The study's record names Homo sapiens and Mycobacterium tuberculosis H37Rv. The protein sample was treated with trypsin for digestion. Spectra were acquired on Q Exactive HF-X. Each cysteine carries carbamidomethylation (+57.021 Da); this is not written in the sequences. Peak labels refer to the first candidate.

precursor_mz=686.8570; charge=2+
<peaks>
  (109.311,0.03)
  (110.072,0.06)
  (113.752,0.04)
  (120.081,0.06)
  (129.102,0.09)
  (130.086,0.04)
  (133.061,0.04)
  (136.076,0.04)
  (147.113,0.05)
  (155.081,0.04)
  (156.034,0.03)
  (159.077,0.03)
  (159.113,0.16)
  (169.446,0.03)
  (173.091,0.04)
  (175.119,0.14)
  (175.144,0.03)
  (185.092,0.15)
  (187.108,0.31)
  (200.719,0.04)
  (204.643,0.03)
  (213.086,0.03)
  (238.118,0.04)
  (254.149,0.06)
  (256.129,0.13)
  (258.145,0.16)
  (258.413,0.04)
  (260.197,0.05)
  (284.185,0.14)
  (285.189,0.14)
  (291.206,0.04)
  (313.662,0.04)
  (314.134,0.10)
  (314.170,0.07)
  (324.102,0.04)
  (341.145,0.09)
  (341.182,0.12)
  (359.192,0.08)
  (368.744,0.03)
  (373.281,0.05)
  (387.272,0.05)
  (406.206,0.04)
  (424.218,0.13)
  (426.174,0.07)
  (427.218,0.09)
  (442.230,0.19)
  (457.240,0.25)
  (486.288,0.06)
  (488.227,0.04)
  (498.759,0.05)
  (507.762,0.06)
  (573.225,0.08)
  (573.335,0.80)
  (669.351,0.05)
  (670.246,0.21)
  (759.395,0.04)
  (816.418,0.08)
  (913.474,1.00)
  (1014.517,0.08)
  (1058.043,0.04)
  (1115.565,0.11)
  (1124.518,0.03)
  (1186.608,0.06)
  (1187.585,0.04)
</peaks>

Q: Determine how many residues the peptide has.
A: 14 residues.

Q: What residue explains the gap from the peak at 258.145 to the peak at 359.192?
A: A residue mass of 101.048, that of threonine (T), matches the observed gap of 101.047.

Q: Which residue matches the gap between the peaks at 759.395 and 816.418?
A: The gap equals 57.023 and corresponds to glycine (G), which has a residue mass of 57.021.

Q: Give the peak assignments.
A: 175.119 y1+ +R | 573.335 y5+ | 759.395 y7+ +AD | 816.418 y8+ +G | 913.474 y9+ +P | 457.240 y9++ | 1014.517 y10+ +T | 507.762 y10++ | 1115.565 y11+ +T | 1186.608 y12+ +A | 187.108 b2+ +SV | 258.145 b3+ +A | 359.192 b4+ +T | 498.759 y10-H2O++ | 341.182 b4-H2O+ | 442.230 b5-H2O+ | 159.113 a2+ | 155.081 internal-PG | 173.091 internal-AT | 185.092 internal-PS | 213.086 internal-DP | 238.118 internal-TPG-H2O | 256.129 internal-TPG | 341.145 internal-PGAD

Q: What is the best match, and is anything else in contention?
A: SVATTPGADPSITR
Certainty: very strong
Alternatives: none found

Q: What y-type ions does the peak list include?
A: y1, y5, y7, y8, y9, y10, y11 and y12.